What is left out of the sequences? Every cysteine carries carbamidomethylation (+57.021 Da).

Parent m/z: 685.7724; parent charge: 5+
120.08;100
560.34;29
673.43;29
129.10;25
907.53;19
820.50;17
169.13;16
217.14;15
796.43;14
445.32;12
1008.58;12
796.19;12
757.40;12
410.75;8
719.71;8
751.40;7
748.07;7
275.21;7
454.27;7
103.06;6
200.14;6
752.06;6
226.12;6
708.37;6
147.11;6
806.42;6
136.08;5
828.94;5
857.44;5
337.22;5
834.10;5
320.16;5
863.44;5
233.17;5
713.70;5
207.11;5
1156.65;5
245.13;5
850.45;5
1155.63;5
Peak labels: 120.08 -> immonium F | 129.10 -> y1-H2O | 147.11 -> y1 | 217.14 -> a2 | 226.12 -> internal-PQ | 245.13 -> b2 | 275.21 -> y2 | 337.22 -> y6 2+ | 410.75 -> y7 2+ | 445.32 -> y4 | 454.27 -> y8 2+ | 560.34 -> y5 | 673.43 -> y6 | 719.71 -> b19 3+ | 757.40 -> b20 3+ | 806.42 -> b21 3+ | 820.50 -> y7 | 907.53 -> y8 | 1008.58 -> y9
Match: LMDNKQFQFGHALKPQVSSIFTSFLDGLKK
Assignment confidence: 0.90
Mods: none; Intensity explained: 70%; Source protein: Alkyldihydroxyacetonephosphate synthase, peroxisomal (AGPS, O00116); Residues: 420-449; Precursor neutral mass: 3423.826 Da; Order not shown by the fragments: L1-M2, D3-S19, G27-L28

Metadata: Source species: Homo sapiens. Recorded for this sample: extract: whole proteome; method: triplex SILAC (light/medium/heavy), basic reversed-phase fractionation, Q Exactive; silac mix: light DMSO, medium lenalidomide 1 uM, heavy lenalidomide 10 uM; fraction: 15. Peptides were produced with trypsin as the protease. The experiment used HCD for fragmentation.